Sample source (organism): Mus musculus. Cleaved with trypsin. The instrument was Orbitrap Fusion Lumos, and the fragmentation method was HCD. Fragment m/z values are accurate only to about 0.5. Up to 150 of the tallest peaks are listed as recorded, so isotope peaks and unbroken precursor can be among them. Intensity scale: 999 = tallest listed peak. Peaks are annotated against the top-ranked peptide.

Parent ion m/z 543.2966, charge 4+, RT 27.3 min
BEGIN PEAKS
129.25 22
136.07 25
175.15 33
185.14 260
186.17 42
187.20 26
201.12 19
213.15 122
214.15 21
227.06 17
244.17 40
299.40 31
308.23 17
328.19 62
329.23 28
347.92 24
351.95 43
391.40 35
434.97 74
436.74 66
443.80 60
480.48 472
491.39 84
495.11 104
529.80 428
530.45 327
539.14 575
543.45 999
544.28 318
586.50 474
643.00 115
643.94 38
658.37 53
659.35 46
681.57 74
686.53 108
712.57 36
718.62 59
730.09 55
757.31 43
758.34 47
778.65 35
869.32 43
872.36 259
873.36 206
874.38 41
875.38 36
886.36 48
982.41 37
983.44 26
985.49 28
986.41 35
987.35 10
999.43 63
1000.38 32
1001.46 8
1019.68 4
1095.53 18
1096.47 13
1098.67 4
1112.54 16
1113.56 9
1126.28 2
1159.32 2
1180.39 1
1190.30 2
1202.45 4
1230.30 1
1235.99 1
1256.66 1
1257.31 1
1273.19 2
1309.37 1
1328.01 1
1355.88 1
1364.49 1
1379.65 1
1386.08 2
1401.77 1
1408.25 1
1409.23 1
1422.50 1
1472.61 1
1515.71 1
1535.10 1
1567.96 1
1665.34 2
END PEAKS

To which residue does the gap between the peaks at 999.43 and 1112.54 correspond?
They sit 113.11 apart, and that matches leucine or isoleucine (L/I) (residue mass 113.08).

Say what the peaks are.
175.15 [y(1)]; 227.06 [b(2)-NH3]; 244.17 [b(2)]; 308.23 [b(6)++]; 351.95 [y(5)++]; 436.74 [y(7)++]; 443.80 [b(9)++]; 480.48 [y(8)++]; 491.39 [b(10)-H2O++]; 529.80 [y(9)++]; 539.14 [prec-H2O++++]; 586.50 [y(10)++]; 643.00 [y(11)++]; 681.57 [y(19)+++]; 686.53 [y(12)++]; 730.09 [y(13)++]; 778.65 [y(14)++]; 869.32 [b(9)-NH3]; 872.36 [y(7)]; 886.36 [b(9)]; 982.41 [b(10)-NH3]; 983.44 [b(10)-NH3 isotope]; 999.43 [b(10)]; 1000.38 [b(10) isotope]; 1095.53 [b(11)-NH3]; 1096.47 [b(11)-NH3 isotope]; 1112.54 [b(11)]; 1113.56 [b(11) isotope]

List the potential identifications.
#1 QDGRGTPSSLLVSAVPHHRR (0.99)